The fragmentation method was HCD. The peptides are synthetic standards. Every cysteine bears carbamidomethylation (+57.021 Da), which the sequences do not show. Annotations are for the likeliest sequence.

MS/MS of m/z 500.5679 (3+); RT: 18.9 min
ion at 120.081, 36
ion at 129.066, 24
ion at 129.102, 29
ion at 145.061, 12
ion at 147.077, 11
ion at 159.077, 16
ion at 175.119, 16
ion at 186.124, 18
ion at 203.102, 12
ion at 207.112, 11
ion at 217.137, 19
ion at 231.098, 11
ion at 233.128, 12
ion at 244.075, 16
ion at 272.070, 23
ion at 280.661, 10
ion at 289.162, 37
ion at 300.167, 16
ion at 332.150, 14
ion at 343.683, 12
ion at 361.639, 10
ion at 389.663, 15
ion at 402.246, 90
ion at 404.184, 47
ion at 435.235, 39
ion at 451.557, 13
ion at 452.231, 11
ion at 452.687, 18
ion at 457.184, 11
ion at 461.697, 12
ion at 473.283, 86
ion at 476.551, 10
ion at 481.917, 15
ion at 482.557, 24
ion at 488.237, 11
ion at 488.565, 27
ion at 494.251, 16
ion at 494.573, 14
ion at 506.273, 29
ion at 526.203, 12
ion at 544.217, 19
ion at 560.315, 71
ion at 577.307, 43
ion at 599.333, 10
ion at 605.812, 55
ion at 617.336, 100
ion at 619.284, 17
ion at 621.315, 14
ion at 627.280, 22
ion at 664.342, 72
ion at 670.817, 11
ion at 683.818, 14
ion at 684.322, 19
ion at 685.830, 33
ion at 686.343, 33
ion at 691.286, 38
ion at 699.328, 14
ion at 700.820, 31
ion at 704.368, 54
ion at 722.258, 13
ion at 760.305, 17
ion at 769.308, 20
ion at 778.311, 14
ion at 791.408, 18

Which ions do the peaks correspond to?
120.081: Imm-F, 145.061: int(SG), 159.077: int(SA), 175.119: y1, 186.124: int(GK), 272.070: b2-18, 280.661: y5^2+, 289.162: y2, 300.167: y6-18^2+, 343.683: y7-18^2+, 389.663: b7-18^2+, 402.246: y3, 457.184: b4-18, 473.283: y4, 544.217: b5-18, 560.315: y5, 577.307: y11^2+, 605.812: y12^2+, 617.336: y6, 685.830: y13^2+, 691.286: b6-18, 704.368: y7, 791.408: y8

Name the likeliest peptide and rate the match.
ECGKSFSSGSALNR - 99%

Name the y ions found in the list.
y1, y2, y3, y4, y5, y6, y7, y8, y11, y12 and y13.

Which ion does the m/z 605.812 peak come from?
mz=605.812; ion=y12^2+; description=the last 12 residues (GKSFSSGSALNR), charge 2+

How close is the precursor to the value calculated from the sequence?
m/z calculated: 500.5684. Resulting error: -1.0 ppm.